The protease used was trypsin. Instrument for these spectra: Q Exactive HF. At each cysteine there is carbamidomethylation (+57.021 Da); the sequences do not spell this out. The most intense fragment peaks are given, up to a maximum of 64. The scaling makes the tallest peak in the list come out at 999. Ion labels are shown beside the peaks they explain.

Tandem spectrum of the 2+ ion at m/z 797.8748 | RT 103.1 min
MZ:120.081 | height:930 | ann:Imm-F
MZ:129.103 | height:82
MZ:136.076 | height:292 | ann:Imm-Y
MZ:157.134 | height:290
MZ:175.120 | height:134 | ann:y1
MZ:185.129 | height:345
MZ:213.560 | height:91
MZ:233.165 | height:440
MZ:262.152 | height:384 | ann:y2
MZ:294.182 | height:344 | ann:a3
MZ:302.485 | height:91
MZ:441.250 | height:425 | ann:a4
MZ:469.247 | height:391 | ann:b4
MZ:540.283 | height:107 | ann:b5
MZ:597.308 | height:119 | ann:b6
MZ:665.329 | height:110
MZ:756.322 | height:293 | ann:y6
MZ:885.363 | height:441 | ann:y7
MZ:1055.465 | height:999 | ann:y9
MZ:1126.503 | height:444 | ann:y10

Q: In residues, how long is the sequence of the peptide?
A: Peptide length = 14 residues.

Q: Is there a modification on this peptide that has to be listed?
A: Yes. Modification(s): cyclisation to pyroglutamate on the N-terminus.

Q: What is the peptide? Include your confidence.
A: (pyro)-QPLFAGIEYSEDSR 99%

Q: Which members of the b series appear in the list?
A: b4, b5 and b6.

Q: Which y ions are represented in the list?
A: y1, y2, y6, y7, y9 and y10.